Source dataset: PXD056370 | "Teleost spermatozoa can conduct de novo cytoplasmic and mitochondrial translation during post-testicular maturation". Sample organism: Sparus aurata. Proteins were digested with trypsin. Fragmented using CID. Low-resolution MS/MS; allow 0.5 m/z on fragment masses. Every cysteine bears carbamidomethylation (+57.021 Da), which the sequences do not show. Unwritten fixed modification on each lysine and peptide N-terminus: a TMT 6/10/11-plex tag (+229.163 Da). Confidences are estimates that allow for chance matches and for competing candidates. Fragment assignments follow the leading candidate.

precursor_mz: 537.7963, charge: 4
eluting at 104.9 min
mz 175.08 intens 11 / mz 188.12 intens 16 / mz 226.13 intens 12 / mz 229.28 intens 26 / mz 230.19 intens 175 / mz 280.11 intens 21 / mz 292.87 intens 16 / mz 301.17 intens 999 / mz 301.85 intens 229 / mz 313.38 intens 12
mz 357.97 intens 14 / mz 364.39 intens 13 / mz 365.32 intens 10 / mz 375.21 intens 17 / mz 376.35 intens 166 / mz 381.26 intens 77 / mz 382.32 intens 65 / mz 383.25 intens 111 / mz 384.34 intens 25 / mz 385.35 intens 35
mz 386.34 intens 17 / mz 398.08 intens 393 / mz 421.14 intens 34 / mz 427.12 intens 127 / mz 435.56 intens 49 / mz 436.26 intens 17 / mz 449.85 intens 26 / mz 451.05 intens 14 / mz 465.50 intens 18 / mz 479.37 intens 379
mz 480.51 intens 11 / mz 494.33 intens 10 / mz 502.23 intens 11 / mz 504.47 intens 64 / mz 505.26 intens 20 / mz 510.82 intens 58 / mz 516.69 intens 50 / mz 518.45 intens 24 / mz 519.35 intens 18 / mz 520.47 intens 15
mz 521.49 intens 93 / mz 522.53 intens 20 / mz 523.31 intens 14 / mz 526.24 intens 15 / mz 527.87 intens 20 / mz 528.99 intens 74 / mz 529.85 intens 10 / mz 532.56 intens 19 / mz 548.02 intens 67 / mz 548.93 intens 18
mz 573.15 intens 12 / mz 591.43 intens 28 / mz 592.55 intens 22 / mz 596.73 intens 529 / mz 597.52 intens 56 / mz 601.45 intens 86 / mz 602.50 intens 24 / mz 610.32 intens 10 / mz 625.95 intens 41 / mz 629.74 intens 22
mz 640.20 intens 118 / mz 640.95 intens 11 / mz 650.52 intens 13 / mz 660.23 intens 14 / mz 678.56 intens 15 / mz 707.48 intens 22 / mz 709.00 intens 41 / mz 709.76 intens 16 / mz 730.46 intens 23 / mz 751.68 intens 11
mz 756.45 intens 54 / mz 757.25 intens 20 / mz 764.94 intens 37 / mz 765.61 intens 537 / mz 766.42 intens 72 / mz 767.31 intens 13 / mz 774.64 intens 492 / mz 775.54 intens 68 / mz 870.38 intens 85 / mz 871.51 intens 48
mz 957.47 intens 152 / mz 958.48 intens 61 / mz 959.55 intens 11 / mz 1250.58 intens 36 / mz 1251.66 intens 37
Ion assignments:
| m/z | ion |
|---|---|
| 376.35 | y1 |
| 504.47 | y2 |
| 601.45 | y3 |
| 301.17 | y3^2 |
| 449.85 | y6^2 |
| 548.02 | y8^2 |
| 596.73 | y9^2 |
| 640.20 | y10^2 |
| 521.49 | b3 |
| 707.48 | b5 |
| 870.38 | b6 |
| 957.47 | b7 |
| 479.37 | b7^2 |
| 1250.58 | b10 |
| 625.95 | b10^2 |
| 774.64 | b13^2 |
| 709.00 | b12-H2O^2 |
| 765.61 | b13-H2O^2 |
| 522.53 | b3 isotope |
| 602.50 | y3 isotope |
| 871.51 | b6 isotope |
| 958.48 | b7 isotope |
Matches:
1) YAGEGYSPPVPSLPQK [secure]
Modified residues: only the fixed ones
Explained intensity: 62%
Bonds covered: 9 of 15
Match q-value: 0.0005
Protein's organism: Sparus aurata
Observed mass: 2147.156 Da
Stretches of unproven order: Y1-G3, E4-G5, P9-V10, P11-L13